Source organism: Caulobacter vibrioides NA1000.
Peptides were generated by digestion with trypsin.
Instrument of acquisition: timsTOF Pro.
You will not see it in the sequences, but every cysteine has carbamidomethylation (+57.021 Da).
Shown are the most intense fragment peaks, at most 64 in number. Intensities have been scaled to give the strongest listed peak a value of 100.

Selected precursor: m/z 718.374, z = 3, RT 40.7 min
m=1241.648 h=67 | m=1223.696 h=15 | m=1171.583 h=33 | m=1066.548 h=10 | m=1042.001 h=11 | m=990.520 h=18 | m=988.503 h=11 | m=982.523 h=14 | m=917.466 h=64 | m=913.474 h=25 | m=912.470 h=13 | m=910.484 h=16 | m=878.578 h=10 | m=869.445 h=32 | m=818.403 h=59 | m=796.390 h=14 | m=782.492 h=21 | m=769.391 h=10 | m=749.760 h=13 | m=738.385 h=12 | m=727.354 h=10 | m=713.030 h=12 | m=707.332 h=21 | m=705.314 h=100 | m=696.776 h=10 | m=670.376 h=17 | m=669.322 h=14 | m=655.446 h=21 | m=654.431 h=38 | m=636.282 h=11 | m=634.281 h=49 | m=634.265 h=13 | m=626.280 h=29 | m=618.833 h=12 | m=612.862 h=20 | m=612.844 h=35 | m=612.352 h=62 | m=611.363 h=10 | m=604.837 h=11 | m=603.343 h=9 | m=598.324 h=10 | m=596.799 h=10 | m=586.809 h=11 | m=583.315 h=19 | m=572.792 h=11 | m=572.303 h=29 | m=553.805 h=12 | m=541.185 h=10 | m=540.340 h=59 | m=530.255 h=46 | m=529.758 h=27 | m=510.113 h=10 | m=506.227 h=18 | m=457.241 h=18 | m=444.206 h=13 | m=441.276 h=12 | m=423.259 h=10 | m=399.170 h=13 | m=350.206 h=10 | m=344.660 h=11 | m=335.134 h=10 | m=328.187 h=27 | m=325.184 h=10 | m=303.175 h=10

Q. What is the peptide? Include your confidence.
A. EVVLVAGDEPGVAVLAEDSGAR
How sure: 99%

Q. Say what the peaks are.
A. 705.314 y7, 1241.648 y13, 917.466 y9, 540.340 b5, 818.403 y8, 634.281 y6, 328.187 b3, 913.474 y19 2+, 912.470 b9, 441.276 b4, 988.503 y10, 572.792 y12 2+, 303.175 y3, 423.259 b4-H2O, 1066.548 b11

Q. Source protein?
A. Glycosyltransferase involved in cell wall biogenesis (CCNA_01392, A0A0H3C6E9), residues 33 to 54.

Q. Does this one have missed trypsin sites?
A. None present.

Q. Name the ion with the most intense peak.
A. m/z 705.314 is identified as y7, representing the last 7 residues (AEDSGAR), charge 1+.